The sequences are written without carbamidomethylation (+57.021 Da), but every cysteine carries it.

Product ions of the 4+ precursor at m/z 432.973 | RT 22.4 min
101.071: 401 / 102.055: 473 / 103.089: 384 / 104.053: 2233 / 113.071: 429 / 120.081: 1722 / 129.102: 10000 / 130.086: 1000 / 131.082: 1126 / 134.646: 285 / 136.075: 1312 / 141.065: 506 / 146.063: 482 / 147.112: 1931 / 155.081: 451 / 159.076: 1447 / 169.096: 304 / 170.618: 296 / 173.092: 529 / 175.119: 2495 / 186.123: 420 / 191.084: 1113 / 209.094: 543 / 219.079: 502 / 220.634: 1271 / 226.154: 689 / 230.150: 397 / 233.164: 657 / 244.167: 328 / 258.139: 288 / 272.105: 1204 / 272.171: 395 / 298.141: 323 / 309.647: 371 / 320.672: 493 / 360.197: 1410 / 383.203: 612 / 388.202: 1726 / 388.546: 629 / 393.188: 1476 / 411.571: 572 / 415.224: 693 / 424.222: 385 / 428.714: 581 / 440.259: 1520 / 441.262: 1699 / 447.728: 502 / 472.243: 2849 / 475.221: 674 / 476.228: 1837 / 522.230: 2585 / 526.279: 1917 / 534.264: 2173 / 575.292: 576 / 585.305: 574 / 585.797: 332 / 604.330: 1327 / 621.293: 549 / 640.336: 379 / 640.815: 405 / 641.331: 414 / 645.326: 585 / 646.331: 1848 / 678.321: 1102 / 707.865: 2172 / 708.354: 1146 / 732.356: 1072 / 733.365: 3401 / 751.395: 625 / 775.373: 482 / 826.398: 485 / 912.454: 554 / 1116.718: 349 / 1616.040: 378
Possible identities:
1. KGEPEREKPGVESMR (very high, 99%)
Formula: C71H121N23O25S
Calculated monoisotopic mass: 1727.8625 Da
Intensity explained: 32%
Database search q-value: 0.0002
Source protein: Nck-associated protein 1 (NCKAP1, Q9Y2A7)
Position in protein: 652-666
Species: Homo sapiens
Neutral mass: 1727.863 Da
Order not shown by the fragments: P4-E7, S13-M14
Assigned peaks: 175.119 -> y1+ +R | 393.188 -> y3+ +SM | 522.230 -> y4+ +E | 621.293 -> y5+ +V | 678.321 -> y6+ +G | 775.373 -> y7+ +P | 707.865 -> y12++ | 472.243 -> y12+++ | 534.264 -> y14+++ +GE | 186.123 -> b2+ +KG | 826.398 -> b7+ | 526.279 -> b9++ +KP | 604.330 -> b11++ +GV | 585.797 -> y10-H2O++ | 169.096 -> b2-NH3+ | 298.141 -> b3-NH3+ | 428.714 -> prec-NH3++++ | 383.203 -> PER internal | 640.336 -> PEREK internal | 102.055 -> imm E | 104.053 -> imm M

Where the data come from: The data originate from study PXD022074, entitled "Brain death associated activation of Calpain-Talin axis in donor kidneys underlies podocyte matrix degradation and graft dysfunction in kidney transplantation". Organism of origin: Homo sapiens. The sample: run type: fraction series; material: kidney cortex biopsy, pooled; fraction: gel slice 07. enzyme=trypsin. Instrument for these spectra: Q Exactive HF.